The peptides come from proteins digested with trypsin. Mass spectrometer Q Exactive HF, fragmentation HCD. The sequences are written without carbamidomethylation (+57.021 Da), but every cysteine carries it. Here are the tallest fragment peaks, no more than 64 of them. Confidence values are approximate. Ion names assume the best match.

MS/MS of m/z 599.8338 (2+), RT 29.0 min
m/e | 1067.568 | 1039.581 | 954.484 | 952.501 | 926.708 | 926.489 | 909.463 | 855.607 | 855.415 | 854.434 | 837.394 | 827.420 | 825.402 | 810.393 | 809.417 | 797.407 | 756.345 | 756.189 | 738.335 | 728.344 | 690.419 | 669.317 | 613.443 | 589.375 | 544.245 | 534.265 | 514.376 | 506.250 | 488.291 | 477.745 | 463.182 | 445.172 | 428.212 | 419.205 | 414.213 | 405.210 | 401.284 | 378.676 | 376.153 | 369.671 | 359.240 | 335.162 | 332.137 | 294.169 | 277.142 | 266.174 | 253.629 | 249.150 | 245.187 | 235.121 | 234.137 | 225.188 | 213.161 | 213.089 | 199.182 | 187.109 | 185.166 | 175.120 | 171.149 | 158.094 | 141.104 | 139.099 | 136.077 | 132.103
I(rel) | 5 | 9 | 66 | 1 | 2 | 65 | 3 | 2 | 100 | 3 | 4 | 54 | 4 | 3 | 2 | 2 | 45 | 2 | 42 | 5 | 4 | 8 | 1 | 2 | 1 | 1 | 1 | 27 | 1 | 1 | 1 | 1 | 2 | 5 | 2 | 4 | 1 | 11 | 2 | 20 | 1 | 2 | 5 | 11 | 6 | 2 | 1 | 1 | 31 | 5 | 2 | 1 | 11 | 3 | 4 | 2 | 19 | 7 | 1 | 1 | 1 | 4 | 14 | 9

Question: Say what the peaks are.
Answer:
- y1 +L, 132.103
- y2 +L, 245.187
- b2 +RH, 294.169
- b4 +PD, 506.250
- b5 +Y, 669.317
- b5^2, 335.162
- b6 +S, 756.345
- b6^2, 378.676
- b7 +V, 855.415
- b7^2, 428.212
- b8 +V, 954.484
- b8^2, 477.745
- b9 +L, 1067.568
- b2-NH3, 277.142
- b6-H2O, 738.335
- b6-H2O^2, 369.671
- b7-H2O^2, 419.205
- a2, 266.174
- a7, 827.420
- a8, 926.489
- a9, 1039.581
- internal-VL-CO, 185.166
- internal-SV, 187.109
- internal-PD, 213.089
- internal-VL, 213.161
- internal-HP, 235.121
- internal-PDY, 376.153
- internal-PDYS, 463.182
- immonium Y, 136.077

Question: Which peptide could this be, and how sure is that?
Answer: RHPDYSVVLL
Probability: 99%

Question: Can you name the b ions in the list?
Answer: b2, b4, b5, b6, b7, b8 and b9.

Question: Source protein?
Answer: Albumin (ALB, P02768), residues 361 to 370.

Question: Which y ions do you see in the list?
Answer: y1 and y2.